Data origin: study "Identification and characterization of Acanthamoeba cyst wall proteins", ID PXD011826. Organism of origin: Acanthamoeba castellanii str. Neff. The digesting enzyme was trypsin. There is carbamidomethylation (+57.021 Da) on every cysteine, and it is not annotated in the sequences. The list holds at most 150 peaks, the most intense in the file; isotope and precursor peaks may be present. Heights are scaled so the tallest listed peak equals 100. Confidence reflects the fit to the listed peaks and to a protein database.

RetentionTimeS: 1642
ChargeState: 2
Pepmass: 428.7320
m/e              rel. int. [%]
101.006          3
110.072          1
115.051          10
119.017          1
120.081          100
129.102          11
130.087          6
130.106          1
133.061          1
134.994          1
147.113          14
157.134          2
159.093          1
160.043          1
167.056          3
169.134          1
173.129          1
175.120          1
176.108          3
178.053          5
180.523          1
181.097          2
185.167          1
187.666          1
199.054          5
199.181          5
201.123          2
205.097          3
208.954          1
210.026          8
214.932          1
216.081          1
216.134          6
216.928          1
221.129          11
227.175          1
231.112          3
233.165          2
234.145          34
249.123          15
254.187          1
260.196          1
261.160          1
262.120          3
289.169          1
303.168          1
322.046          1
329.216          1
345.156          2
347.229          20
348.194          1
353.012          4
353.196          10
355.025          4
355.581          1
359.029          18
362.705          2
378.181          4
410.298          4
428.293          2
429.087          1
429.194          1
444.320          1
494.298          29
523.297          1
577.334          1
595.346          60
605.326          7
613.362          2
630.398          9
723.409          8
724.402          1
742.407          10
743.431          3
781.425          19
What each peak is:
147.113: y1 +K
234.145: y2 +S
347.229: y3 +L
494.298: y4 +F
595.346: y5 +T
742.407: y6 +F
115.051: b2 +GG
262.120: b3 +F
129.102: y1-H2O
130.087: y1-NH3
216.134: y2-H2O
329.216: y3-H2O
577.334: y5-H2O
289.169: y5-H2O++
724.402: y6-H2O
362.705: y6-H2O++
781.425: y7-H2O
345.156: b4-H2O
173.129: int. LS-CO
201.123: int. LS
205.097: int. GF
221.129: int. FT-CO
231.112: int. FT-H2O
233.165: int. FL-CO
249.123: int. FT
261.160: int. FL
348.194: int. FLS
120.081: imm(F)
130.106: y1-H2O iso1
Ranking:
1) GGFTFLSK: 0.99
Theoretical neutral mass: 855.4491 Da
Precursor mass error: +0.5 ppm
Cleavages seen: 6 of 7
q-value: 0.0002
Protein's organism: Acanthamoeba castellanii
Residues whose order the peaks leave open: none